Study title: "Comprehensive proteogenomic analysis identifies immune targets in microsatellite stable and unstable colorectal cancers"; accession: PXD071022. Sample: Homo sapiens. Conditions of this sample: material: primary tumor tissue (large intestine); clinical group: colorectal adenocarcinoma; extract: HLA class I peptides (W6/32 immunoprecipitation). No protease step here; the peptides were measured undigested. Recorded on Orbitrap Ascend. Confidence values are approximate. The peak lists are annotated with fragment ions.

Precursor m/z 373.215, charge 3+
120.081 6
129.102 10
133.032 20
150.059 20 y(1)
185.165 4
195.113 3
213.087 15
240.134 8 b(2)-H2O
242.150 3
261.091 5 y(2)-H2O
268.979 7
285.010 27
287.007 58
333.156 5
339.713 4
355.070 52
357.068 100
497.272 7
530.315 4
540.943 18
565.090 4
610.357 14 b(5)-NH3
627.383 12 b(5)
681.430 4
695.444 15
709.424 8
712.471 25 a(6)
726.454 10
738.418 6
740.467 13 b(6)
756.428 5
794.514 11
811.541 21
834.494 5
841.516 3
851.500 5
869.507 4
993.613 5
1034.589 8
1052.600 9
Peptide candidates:
* KEKLQIVEM (prob. 0.90)
Calculated mass: 1116.6213 Da
Bonds covered: 3 of 8
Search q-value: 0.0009
From protein: Serpin H1 (SERPINH1, P50454)
Protein positions: 250-258
Organism: Homo sapiens